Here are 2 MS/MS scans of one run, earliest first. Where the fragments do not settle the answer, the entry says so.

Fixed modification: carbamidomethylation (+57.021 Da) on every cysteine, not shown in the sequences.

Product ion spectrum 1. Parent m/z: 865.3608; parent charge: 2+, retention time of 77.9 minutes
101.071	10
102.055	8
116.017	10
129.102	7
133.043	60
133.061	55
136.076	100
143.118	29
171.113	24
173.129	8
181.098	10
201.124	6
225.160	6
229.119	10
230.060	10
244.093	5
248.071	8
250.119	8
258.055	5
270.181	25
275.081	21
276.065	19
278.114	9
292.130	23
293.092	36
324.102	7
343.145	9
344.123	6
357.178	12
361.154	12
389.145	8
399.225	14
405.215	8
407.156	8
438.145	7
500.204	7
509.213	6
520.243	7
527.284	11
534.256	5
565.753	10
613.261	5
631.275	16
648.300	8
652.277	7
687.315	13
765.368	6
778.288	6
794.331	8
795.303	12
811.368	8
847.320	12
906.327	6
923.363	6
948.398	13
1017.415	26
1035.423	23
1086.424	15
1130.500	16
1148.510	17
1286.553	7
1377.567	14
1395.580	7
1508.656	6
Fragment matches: no ion series assigned
Candidate: unassigned

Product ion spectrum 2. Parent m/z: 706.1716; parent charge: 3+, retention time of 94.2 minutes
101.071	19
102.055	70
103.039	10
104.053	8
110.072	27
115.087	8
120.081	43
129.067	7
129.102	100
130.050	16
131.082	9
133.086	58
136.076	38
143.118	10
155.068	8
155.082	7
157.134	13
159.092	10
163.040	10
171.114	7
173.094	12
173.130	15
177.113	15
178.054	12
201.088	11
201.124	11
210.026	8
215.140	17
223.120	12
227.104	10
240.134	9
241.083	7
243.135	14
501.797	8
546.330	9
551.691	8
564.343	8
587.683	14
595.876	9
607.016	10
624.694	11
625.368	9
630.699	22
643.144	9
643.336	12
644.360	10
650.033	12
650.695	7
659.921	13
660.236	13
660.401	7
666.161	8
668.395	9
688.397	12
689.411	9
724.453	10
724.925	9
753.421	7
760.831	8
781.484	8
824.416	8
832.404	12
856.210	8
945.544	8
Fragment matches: no ion series assigned
Candidate: no reliable match

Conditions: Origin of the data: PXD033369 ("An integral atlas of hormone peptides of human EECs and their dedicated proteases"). Taxon: Homo sapiens. Human ileum-derived organoids with doxycycline-inducible NEUROG3 were differentiated into enteroendocrine cells to study prohormone processing. CRISPR-Cas9 knockouts of hormone-processing proteases (PCSK1, PCSK2, PCSK1/PCSK2, CPE, CPB1 and others) were compared with parental and wild-type sibling clones by peptidomics of intracellular lysates and stimulated secretomes, in technical triplicates. Recorded for this sample: genotype: CPE knockout. Peptides analyzed as is, no protease digest. The peptides were measured on Orbitrap Exploris 480.